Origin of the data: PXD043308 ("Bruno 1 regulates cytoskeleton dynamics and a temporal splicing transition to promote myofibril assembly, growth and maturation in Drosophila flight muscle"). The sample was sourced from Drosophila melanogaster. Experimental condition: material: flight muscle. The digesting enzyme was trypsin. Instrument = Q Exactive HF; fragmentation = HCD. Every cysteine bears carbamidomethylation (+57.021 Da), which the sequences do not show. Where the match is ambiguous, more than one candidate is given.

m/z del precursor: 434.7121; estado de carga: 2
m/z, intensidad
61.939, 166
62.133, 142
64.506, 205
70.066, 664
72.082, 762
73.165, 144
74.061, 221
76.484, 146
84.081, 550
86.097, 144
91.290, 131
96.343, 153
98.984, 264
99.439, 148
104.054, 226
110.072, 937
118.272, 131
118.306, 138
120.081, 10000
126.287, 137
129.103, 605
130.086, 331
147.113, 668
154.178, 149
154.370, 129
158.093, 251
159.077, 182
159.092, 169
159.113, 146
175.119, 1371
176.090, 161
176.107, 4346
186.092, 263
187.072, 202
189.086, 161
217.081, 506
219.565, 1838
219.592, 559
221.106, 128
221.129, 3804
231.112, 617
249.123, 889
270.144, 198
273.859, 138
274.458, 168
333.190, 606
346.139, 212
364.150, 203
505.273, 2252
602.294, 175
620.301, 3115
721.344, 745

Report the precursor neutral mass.
Evaluating 2 × (m/z − 1.00728) gives 867.410 Da.

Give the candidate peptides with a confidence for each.
FTDATSAR
Confidence: 99%

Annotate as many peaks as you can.
| m/z | ion |
|---|---|
| 74.061 | immonium T |
| 120.081 | immonium F |
| 158.093 | y1-NH3 |
| 159.077 | SA internal |
| 175.119 | y1 |
| 187.072 | DA internal |
| 189.086 | TS internal |
| 217.081 | TD internal |
| 221.129 | a2 |
| 231.112 | b2-H2O |
| 249.123 | b2 |
| 333.190 | y3 |
| 346.139 | b3-H2O |
| 364.150 | b3 |
| 505.273 | y5 |
| 602.294 | y6-H2O |
| 620.301 | y6 |
| 721.344 | y7 |

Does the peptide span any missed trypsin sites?
Count: 0.